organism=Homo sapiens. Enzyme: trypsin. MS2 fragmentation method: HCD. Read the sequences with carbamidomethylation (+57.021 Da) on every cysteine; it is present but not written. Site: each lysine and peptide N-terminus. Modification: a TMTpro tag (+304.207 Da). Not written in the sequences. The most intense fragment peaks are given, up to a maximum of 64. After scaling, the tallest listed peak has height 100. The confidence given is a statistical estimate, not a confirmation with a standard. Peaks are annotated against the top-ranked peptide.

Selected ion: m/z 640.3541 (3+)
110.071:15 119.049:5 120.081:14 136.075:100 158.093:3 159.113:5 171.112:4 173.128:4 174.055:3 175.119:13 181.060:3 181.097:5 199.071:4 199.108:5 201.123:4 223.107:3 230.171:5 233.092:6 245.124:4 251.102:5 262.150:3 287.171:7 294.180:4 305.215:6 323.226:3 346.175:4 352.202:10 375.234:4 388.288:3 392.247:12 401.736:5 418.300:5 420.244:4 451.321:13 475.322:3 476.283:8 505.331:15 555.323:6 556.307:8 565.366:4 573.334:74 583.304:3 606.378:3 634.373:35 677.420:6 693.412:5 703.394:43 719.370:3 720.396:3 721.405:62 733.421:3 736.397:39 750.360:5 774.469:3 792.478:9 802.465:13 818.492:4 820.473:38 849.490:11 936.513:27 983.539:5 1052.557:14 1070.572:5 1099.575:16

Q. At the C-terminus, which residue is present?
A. Arginine, R.

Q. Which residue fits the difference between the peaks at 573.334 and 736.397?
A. The separation is 163.063, consistent with tyrosine (Y) at residue mass 163.063.

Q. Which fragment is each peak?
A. {"175.119": "y1 +R", "262.150": "y2 +S", "375.234": "y3 +L", "476.283": "y4 +T", "573.334": "y5 +P", "287.171": "y5 2+", "736.397": "y6 +Y", "849.490": "y7 +L", "936.513": "y8 +S", "1099.575": "y9 +Y", "392.247": "b1 +S", "505.331": "b2 +L", "634.373": "b3 +E", "721.405": "b4 +S", "820.473": "b5 +V", "983.539": "b6 +Y", "1070.572": "b7 +S", "158.093": "y1-NH3", "245.124": "y2-NH3", "555.323": "y5-H2O", "556.307": "y5-NH3", "719.370": "y6-NH3", "703.394": "b4-H2O", "802.465": "b5-H2O", "1052.557": "b7-H2O", "606.378": "a3", "693.412": "a4", "792.478": "a5", "171.112": "int PT-CO", "173.128": "int SL-CO", "181.097": "int PT-H2O", "199.108": "int PT", "201.123": "int SL", "223.107": "int YS-CO", "233.092": "int YS-H2O", "251.102": "int YS", "136.075": "immonium Y", "305.215": "tag ion"}

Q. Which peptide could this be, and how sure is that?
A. SLESVYSLYPTLSR (prob. 99%)

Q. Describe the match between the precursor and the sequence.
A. The mass error is +1.7 ppm, as the calculated m/z is 640.3530.

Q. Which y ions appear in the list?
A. y1, y2, y3, y4, y5, y6, y7, y8 and y9.

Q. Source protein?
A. Serine-protein kinase ATM (ATM, Q13315), residues 2162 to 2175.